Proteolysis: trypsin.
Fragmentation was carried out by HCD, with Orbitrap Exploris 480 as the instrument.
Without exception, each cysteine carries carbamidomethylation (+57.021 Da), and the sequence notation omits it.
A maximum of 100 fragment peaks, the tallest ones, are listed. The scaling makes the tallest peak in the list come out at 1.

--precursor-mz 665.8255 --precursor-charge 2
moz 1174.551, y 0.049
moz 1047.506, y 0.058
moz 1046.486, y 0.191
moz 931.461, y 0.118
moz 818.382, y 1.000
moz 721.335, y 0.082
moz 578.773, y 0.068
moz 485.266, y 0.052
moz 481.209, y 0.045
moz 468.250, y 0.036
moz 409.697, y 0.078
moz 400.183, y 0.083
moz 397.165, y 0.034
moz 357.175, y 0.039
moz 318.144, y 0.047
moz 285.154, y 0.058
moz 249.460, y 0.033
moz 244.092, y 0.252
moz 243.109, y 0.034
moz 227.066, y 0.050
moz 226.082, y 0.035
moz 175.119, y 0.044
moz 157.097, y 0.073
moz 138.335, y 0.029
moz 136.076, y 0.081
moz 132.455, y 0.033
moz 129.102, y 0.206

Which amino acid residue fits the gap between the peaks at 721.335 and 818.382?
The residue mass of proline (P) is 97.053, which matches the gap of 97.047.

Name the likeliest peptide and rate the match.
#1 GVQDLPGYYYR: high

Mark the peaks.
129.102 (a2), 136.076 (imm(Y)), 157.097 (b2), 175.119 (y1), 244.092 (internal QD), 285.154 (b3), 318.144 (internal PGY), 357.175 (internal QDL), 400.183 (b4), 409.697 (y6++), 481.209 (internal PGYY), 578.773 (y9-H2O++), 721.335 (y5), 818.382 (y6), 931.461 (y7), 1046.486 (y8), 1174.551 (y9)

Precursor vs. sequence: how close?
m/z (calc) = 665.8250; error = +0.8 ppm.

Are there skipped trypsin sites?
Zero missed sites.